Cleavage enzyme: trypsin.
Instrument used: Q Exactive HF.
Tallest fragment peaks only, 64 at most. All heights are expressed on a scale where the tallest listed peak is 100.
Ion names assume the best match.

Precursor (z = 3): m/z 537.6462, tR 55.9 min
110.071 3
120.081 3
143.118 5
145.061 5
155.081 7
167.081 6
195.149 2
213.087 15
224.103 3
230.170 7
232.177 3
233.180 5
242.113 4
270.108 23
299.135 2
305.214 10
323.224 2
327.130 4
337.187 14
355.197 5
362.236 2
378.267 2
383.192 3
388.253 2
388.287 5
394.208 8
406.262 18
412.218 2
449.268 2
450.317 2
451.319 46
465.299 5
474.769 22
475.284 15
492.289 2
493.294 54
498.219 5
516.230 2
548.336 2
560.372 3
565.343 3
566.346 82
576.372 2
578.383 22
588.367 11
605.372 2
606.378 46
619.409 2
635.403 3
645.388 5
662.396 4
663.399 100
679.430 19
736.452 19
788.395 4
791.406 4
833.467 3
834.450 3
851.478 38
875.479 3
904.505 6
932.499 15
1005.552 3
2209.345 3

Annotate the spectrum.
ion	m/z
y1	451.32
y2	566.35
y3	679.43
y4	736.45
y5	851.48
b5	875.48
b6	932.50
y2-H2O	548.34
y5-H2O	833.47
y5-NH3	834.45
a6	904.51
cleaved tag	305.21

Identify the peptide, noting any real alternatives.
(ac)-DK(tmtpro)AVDGLDK(tmtpro) (prob. 99%)